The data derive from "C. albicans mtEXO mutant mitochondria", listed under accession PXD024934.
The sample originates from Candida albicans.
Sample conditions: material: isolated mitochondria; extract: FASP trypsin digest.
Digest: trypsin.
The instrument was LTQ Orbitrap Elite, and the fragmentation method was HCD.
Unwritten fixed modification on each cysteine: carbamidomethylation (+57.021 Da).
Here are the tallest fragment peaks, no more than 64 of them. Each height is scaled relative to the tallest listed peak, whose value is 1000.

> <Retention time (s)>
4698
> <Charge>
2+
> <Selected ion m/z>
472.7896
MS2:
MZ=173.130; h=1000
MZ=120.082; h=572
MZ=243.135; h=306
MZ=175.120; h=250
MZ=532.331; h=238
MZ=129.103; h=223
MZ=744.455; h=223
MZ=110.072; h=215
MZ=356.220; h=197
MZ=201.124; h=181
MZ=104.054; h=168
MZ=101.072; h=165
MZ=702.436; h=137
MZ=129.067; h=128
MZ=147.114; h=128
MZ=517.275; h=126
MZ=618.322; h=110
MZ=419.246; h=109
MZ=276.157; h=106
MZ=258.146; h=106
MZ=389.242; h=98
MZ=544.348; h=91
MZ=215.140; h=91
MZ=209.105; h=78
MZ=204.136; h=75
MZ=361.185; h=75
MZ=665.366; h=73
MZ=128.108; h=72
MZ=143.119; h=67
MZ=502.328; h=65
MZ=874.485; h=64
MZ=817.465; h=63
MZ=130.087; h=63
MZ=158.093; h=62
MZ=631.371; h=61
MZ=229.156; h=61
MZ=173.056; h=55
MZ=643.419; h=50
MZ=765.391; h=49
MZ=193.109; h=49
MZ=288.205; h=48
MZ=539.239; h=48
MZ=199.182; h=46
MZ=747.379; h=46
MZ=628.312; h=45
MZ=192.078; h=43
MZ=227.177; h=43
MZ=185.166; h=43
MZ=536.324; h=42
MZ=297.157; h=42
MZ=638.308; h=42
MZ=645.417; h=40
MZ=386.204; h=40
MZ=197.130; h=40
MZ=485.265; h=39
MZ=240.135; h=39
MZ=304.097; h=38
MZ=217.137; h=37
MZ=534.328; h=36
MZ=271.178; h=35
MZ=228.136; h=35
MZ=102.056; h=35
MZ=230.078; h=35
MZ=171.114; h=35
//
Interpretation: TVLEIIEK
Probability correct: 0.99
Calculated mass: 943.5590 Da | Explained intensity: 36% | Bond coverage: 6 of 7 | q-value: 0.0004 | From protein: Nuclear control of ATPase protein 2 (CAALFM_C303510CA, A0A1D8PJP3) | Protein's organism: Candida albicans | Neutral mass: 943.565 Da | Residues whose order the peaks leave open: T1-V2
Fragment annotation: 102.056 imm. E; 129.103 y1-H2O; 130.087 y1-NH3; 147.114 y1; 173.130 a2; 201.124 b2; 258.146 y2-H2O; 276.157 y2; 356.220 internal-LEI; 389.242 y3; 485.265 internal-EIIE; 502.328 y4; 631.371 y5; 744.455 y6
Likely interfering peptide: AGDGLLMIR, charge 2, m/z 473.27; its peaks: 129.067 b2; 175.120 y1; 288.205 y2; 419.246 y3; 532.331 y4; 645.417 y5; 702.436 y6; 817.465 y7; 874.485 y8